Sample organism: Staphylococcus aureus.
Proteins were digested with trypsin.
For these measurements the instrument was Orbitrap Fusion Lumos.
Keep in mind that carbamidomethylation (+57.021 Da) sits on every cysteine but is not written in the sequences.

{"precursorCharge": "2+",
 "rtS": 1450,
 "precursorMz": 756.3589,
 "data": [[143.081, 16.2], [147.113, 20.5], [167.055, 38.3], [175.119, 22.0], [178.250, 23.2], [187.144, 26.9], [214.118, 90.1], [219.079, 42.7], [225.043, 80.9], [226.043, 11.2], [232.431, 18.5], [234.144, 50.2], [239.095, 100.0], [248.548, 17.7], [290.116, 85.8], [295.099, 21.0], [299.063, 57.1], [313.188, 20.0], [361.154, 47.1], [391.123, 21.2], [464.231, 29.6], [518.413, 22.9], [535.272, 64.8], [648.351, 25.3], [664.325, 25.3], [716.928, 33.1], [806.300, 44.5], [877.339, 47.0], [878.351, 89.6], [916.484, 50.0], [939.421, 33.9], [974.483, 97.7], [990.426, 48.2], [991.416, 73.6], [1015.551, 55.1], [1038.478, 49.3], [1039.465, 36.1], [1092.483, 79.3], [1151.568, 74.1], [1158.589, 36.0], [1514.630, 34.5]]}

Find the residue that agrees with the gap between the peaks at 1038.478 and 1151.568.
Peak-to-peak difference 113.090; matches leucine or isoleucine (L/I), residue mass 113.084.

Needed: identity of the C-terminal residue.
It is lysine (K).

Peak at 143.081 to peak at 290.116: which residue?
Gap: 147.035 | Match: methionine (M) with oxidation | Residue mass: 147.035

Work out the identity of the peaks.
b2 = 143.081, y1 = 147.113, y2 = 234.144, b3 = 290.116, b4 = 361.154, y4 = 464.231, y5 = 535.272, y6 = 648.351, y9-CH4SO = 974.483, y9 = 1038.478, y10 = 1151.568

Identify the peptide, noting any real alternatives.
AAM[Oxidation]ALNM[Oxidation]EIATESK
P(correct): 0.99

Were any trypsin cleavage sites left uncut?
No missed cleavages.

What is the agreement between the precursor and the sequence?
Calculated m/z 756.3576 implies an error of +1.7 ppm.

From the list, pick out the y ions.
y1, y2, y4, y5, y6, y9 and y10.